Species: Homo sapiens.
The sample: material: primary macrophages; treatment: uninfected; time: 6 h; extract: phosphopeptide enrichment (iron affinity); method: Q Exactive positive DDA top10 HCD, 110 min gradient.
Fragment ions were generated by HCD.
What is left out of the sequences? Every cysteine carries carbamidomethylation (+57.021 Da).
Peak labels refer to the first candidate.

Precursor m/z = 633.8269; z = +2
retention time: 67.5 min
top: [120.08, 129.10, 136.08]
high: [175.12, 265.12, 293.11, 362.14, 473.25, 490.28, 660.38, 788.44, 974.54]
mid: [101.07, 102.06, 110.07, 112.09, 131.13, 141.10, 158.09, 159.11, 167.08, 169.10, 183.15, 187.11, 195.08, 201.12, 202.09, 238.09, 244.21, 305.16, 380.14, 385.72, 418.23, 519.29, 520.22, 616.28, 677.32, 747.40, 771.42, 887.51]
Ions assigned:
- y1, 175.12
- y4, 490.28
- y6, 660.38
- y7, 788.44
- y8, 887.51
- y9, 974.54
- b2, 293.11
- b3, 380.14
- y1-NH3, 158.09
- y2-NH3, 305.16
- y4-NH3, 473.25
- y7-NH3, 771.42
- b3-H2O, 362.14
- a2, 265.12
- internal PA-CO, 141.10
- internal SV-CO, 159.11
- internal PA, 169.10
- internal SV, 187.11
- immonium Q, 101.07
- immonium E, 102.06
- immonium R-NH3, 112.09
- immonium F, 120.08
- immonium Y, 136.08
Top candidate: YESVQGLPAFR
Confidence in the match: confident, 99%
Could also be: -
Theoretical neutral mass: 1265.6404 Da | Share of listed intensity explained: 76% | Backbone bonds with an ion: 6 of 10 | From protein: Lysosome membrane protein 2 (SCARB2, Q14108) | Observed mass: 1265.639 Da | Order not fixed by the main ion series: Y1-E2, G6-L7, P8-F10